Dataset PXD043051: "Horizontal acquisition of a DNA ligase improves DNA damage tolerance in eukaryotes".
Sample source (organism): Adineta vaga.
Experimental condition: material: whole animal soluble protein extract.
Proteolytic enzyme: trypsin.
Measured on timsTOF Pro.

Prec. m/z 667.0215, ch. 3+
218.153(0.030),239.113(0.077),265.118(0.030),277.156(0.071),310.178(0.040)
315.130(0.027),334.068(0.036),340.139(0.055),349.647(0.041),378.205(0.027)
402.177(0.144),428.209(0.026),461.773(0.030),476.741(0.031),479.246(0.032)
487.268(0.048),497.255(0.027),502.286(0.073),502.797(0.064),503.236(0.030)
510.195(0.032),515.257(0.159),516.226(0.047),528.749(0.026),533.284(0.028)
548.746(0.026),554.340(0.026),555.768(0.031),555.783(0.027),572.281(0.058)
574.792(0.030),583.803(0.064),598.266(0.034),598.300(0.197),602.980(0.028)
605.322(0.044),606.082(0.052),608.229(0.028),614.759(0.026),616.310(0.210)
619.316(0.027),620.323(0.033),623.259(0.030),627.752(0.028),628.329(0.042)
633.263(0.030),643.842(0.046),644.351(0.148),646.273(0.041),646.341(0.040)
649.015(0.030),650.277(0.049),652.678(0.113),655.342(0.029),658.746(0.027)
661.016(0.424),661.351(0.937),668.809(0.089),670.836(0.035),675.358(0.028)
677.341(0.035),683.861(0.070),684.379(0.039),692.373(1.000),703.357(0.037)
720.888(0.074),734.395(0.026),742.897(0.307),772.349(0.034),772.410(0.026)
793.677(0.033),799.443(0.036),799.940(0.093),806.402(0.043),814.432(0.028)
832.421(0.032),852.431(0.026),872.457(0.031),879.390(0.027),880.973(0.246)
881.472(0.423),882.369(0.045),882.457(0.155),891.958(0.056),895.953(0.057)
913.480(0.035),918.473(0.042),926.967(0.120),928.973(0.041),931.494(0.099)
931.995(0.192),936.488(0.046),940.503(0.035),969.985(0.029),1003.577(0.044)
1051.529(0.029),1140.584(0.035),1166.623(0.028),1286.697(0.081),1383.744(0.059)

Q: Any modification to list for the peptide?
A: No, none to report.

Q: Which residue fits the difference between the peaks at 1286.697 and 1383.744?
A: Delta = 97.047; match: proline (P) (residue mass 97.053).

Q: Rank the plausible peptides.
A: HTYITPPGEGFRPNLTAK
Posterior probability: 99%

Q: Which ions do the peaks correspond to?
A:
y(2): 218.153
b(2): 239.113
int TY: 265.118
int YI: 277.156
int TYI: 378.205
b(3): 402.177
a(4): 487.268
b(4)-H2O: 497.255
y(9)²⁺: 502.286
b(4): 515.257
b(5)-H2O: 598.300
b(5): 616.310
y(12)²⁺: 643.842
prec-H2O³⁺: 661.016
prec-NH3³⁺: 661.351
y(13)-NH3²⁺: 683.861
y(13)²⁺: 692.373
y(14)-NH3²⁺: 734.395
y(14)²⁺: 742.897
y(15)²⁺: 799.443
b(15)-NH3²⁺: 832.421
y(16)-NH3²⁺: 872.457
y(16)²⁺: 880.973
y(16)²⁺ isotope: 881.472
b(16)-H2O²⁺: 882.457
b(17)-NH3²⁺: 918.473
b(17)²⁺: 926.967
y(17)²⁺: 931.494
y(17)²⁺ isotope: 931.995
y(9): 1003.577
y(12): 1286.697
y(13): 1383.744

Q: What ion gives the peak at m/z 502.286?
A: The m/z 502.286 peak is y(9)²⁺, meaning the last 9 residues (GFRPNLTAK), charge 2+.

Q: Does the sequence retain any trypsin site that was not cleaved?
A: No.